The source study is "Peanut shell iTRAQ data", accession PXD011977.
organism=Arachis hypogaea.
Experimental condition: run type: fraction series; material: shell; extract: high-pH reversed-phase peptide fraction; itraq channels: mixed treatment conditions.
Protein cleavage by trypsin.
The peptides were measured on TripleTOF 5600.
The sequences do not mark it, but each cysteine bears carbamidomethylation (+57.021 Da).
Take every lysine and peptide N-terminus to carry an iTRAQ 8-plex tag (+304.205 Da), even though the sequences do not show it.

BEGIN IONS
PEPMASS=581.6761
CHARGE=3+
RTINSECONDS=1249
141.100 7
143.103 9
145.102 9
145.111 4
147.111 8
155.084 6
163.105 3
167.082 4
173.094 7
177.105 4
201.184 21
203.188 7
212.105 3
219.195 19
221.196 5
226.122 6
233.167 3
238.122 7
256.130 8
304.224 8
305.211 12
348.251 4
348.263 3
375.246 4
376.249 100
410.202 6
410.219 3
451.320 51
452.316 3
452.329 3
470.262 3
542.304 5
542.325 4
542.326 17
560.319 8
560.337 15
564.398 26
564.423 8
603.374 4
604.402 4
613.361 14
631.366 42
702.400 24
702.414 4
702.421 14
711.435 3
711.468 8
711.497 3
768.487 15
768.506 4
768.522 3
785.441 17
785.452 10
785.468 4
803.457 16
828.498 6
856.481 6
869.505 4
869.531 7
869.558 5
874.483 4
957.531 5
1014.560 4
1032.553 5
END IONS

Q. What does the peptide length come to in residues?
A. Length: 12 residues.

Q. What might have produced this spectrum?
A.
- APSAATATGFLK - secure

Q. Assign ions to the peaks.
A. 256.13 -> int PSA; 305.21 -> intact tag; 348.25 -> a1+; 376.25 -> b1+; 451.32 -> y1+; 542.33 -> b3-H2O+; 560.34 -> b3+; 564.40 -> y2+; 603.37 -> a4+; 613.36 -> b4-H2O+; 631.37 -> b4+; 702.41 -> b5+; 711.47 -> y3+; 768.49 -> y4+; 785.44 -> b6-H2O+; 803.46 -> b6+; 856.48 -> b7-H2O+; 869.53 -> y5+; 874.48 -> b7+; 957.53 -> b8-H2O+; 1014.56 -> b9-H2O+; 1032.55 -> b9+